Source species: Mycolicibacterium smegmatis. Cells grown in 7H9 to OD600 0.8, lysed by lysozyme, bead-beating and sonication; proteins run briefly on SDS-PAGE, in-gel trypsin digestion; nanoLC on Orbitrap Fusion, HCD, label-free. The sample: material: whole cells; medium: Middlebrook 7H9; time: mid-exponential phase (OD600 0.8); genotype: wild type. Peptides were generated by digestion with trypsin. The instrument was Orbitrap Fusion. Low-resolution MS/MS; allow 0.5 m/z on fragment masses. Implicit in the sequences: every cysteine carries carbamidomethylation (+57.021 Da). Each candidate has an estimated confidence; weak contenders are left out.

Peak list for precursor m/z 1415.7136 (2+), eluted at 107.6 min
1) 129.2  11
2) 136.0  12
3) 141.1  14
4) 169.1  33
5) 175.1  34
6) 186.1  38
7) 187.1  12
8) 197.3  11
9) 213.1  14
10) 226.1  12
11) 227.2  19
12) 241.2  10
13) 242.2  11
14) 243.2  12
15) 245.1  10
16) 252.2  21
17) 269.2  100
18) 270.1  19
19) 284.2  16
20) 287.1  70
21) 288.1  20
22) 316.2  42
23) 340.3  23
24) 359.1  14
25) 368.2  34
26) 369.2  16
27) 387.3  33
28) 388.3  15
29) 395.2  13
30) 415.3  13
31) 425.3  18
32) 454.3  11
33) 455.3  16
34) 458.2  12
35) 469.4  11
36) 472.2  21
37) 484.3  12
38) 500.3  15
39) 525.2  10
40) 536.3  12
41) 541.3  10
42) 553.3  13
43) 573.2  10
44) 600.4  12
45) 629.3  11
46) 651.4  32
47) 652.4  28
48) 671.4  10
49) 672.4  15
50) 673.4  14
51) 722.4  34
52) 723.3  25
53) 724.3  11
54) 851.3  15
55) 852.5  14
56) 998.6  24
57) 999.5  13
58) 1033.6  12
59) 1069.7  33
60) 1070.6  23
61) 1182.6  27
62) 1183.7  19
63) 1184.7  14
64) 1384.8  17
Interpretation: ANTVPAFALGDYEWILAFEAPELHR
Confidence: high
Other possibilities: none
Elemental formula: C133H192N32O37
Calculated mass: 2829.4126 Da
Precursor error: +0.0 ppm
Matched intensity: 46%
Bonds covered: 10 of 24
Source protein: Coproheme decarboxylase (chdC, A0QW25)
Organism: Mycolicibacterium smegmatis
Measured neutral mass: 2829.413 Da
Order not shown by the fragments: A1-N2, V4-I15, P21-E22, L23-H24
Fragment assignments: 136.0 -> immonium Y, 169.1 -> b2-NH3, 175.1 -> y1, 186.1 -> b2, 269.2 -> b3-H2O, 287.1 -> b3, 368.2 -> b4-H2O, 425.3 -> y3, 455.3 -> a5, 536.3 -> b6-H2O or y4-H2O, 651.4 -> y5, 722.4 -> y6, 851.3 -> y7, 998.6 -> y8, 999.5 -> y8 13C, 1069.7 -> y9, 1070.6 -> y9 13C, 1182.6 -> y10, 1183.7 -> y10 13C